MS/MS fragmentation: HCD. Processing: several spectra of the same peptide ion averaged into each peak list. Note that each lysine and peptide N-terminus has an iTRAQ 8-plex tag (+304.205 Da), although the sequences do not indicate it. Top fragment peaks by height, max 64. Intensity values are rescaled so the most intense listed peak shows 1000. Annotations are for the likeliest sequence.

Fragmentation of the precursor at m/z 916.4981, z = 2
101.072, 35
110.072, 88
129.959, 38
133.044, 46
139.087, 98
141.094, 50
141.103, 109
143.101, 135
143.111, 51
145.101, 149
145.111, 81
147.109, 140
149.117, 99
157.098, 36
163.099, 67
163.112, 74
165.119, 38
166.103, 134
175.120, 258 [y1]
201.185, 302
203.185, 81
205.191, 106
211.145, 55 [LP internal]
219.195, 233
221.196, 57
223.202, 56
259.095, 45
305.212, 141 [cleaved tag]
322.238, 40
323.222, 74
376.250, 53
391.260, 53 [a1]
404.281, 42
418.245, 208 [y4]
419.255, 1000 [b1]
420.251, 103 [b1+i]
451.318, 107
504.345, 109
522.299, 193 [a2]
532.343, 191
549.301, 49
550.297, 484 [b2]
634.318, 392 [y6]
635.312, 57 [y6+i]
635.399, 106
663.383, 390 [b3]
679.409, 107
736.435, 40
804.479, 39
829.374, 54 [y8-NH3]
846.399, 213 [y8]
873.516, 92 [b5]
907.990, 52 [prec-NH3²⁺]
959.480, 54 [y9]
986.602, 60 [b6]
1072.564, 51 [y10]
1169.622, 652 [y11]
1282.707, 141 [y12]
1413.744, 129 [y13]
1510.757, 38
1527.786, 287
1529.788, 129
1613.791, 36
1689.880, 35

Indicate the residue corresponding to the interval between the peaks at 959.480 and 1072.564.
Difference 113.084, in line with leucine or isoleucine (L/I) (residue mass 113.084).

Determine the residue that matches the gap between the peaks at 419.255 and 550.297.
Peak-to-peak difference 131.042; matches methionine (M), residue mass 131.040.

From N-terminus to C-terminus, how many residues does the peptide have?
14 residues.

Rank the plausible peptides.
NMLPLLPDSEGSVR
Reliability: 0.99

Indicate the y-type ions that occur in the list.
y1, y4, y6, y8, y9, y10, y11, y12 and y13.

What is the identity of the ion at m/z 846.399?
The annotation at m/z 846.399 is y8, which stands for the last 8 residues (PDSEGSVR), charge 1+.